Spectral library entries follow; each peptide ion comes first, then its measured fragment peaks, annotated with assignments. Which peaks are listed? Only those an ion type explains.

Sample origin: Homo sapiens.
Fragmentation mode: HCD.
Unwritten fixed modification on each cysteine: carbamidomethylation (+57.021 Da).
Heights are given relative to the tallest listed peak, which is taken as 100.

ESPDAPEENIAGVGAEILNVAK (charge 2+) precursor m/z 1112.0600
129.10:23 (y1-H2O),
130.09:11 (y1-NH3),
147.11:15 (y1),
185.09:4 (internal SP),
199.07:5 (b2-H2O),
199.11:6 (internal PE-CO),
200.14:4 (y2-H2O),
201.09:15 (internal AE),
201.12:6 (y2-NH3),
213.09:64 (internal PD),
217.08:4 (b2),
218.15:42 (y2),
226.08:6 (internal EN-H2O),
227.10:23 (internal PE),
228.13:5 (internal NI),
242.15:4 (internal IAG),
244.09:5 (internal EN),
284.12:61 (internal PDA),
317.22:12 (y3),
356.14:34 (internal PEE),
356.19:4 (internal NIAG),
411.15:41 (b4-H2O),
431.26:36 (y4),
470.19:33 (internal PEEN),
472.20:4 (a5),
482.19:18 (b5-H2O),
500.20:28 (b5),
510.22:4 (internal PDAPE),
544.35:25 (y5),
639.26:15 (internal PDAPEE),
654.31:17 (internal PEENIA),
657.43:17 (y6),
708.28:5 (b7-H2O),
786.47:12 (y7),
853.47:11 (y17-H2O++),
857.50:14 (y8),
862.47:47 (y17++),
897.98:6 (y18++),
914.53:87 (y9),
995.01:4 (y20-H2O++),
1004.02:36 (y20++),
1013.59:21 (y10),
1064.45:14 (b10-H2O),
1070.62:75 (y11),
1082.46:5 (b10),
1141.66:100 (y12),
1254.74:23 (y13),
1368.78:30 (y14),
1497.83:16 (y15),
1706.90:4 (y17-NH3),
1723.92:75 (y17)
Confidence: high, 99%

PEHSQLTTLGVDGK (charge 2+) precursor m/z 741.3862
110.07:27 (Imm-H),
129.10:15 (y1-H2O),
130.09:4 (y1-NH3),
147.11:9 (y1),
186.12:6 (y2-H2O),
199.11:7 (a2),
204.13:50 (y2),
209.09:2 (b2-H2O),
215.10:2 (internal VD),
215.14:5 (internal LT),
225.10:8 (internal HS),
227.10:8 (b2),
249.10:4 (internal EH-H2O),
267.11:7 (internal EH),
301.15:5 (y3-H2O),
319.16:37 (y3),
336.17:2 (a3),
346.15:2 (b3-H2O),
364.16:27 (b3),
385.21:2 (internal LGVD),
418.23:7 (y4),
438.71:2 (b8-H2O++),
451.20:8 (b4),
457.24:2 (y5-H2O),
466.24:2 (internal HSQL),
475.25:35 (y5),
561.24:7 (b5-H2O),
579.25:13 (b5),
588.34:13 (y6),
619.33:31 (y12-H2O++),
628.34:100 (y12++),
664.34:2 (a6),
674.32:2 (b6-H2O),
684.35:7 (y13-NH3++),
689.38:17 (y7),
692.34:16 (b6),
692.86:10 (y13++),
732.38:47 (parent-H2O++),
775.37:5 (b7-H2O),
790.43:31 (y8),
793.39:8 (b7),
876.42:6 (b8-H2O),
894.43:7 (b8),
903.52:21 (y9),
989.51:7 (b9-H2O),
1007.51:9 (b9),
1014.55:7 (y10-NH3),
1031.58:13 (y10),
1064.54:11 (b10),
1100.59:2 (y11-H2O),
1118.61:49 (y11),
1163.61:12 (b11),
1255.66:8 (y12),
1278.63:16 (b12)
Confidence: high, 99%

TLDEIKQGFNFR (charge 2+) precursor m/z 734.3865
120.08:19 (Imm-F),
175.12:23 (y1),
187.14:81 (a2),
197.13:4 (b2-H2O),
201.12:6 (internal LD-CO),
215.14:42 (b2),
229.12:6 (internal LD),
242.19:4 (internal IK),
243.13:5 (internal EI),
245.08:32 (internal DE),
262.12:4 (internal FN),
312.16:5 (b3-H2O),
330.17:34 (b3),
358.16:17 (internal LDE),
436.23:6 (y3),
441.20:5 (b4-H2O),
448.74:9 (y7++),
459.21:45 (b4),
505.28:16 (y8++),
569.81:10 (y9++),
572.29:5 (b5),
583.30:5 (y4),
627.32:32 (y10++),
640.32:65 (y5),
683.87:9 (y11++),
725.38:7 (parent-H2O++),
725.87:21 (parent-NH3++),
751.36:6 (y6-NH3),
768.38:87 (y6),
896.48:100 (y7),
1009.56:43 (y8),
1138.59:9 (y9),
1253.64:55 (y10)
Confidence: high, 99%

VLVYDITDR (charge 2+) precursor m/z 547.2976
136.08:2 (Imm-Y),
175.12:5 (y1),
185.16:59 (a2),
213.16:81 (b2),
235.14:6 (internal VY-CO),
263.14:4 (internal VY),
290.15:2 (y2),
312.23:19 (b3),
376.22:1 (internal LVY),
378.17:3 (internal VYD),
391.19:8 (y3),
391.69:2 (y6++),
441.22:9 (y7++),
447.30:2 (a4),
475.29:2 (b4),
497.76:3 (y8++),
504.28:13 (y4),
590.32:2 (b5),
619.30:30 (y5),
782.37:85 (y6),
881.44:100 (y7),
994.52:9 (y8)
Confidence: high, 99%

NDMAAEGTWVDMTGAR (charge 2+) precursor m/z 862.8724
115.09:5 (internal AA-CO),
141.06:3 (internal GT-H2O),
143.08:6 (internal AA),
158.09:4 (y1-NH3),
159.08:3 (internal GT),
159.09:9 (Imm-W),
175.12:22 (y1),
201.09:5 (internal AE),
202.08:16 (a2),
212.07:4 (b2-H2O),
213.05:3 (b2-NH3),
230.08:90 (b2),
247.07:8 (internal DM),
272.12:4 (internal AAE),
274.12:8 (internal MAA),
303.18:11 (y3),
318.11:11 (internal DMA),
333.12:12 (a3),
343.11:9 (b3-H2O),
344.09:17 (b3-NH3),
361.12:92 (b3),
389.15:5 (internal DMAA),
404.22:13 (y4),
414.14:4 (b4-H2O),
415.13:11 (b4-NH3),
432.15:31 (b4),
486.16:7 (b5-NH3),
503.19:11 (b5),
535.26:47 (y5),
632.23:3 (b6),
650.29:32 (y6),
749.36:30 (y7),
935.44:45 (y8),
1036.48:22 (y9),
1075.50:10 (y10-H2O),
1093.51:100 (y10),
1204.54:13 (y11-H2O),
1222.55:56 (y11),
1293.59:73 (y12),
1346.60:7 (y13-H2O),
1364.62:45 (y13),
1495.67:4 (y14)
Confidence: high, 99%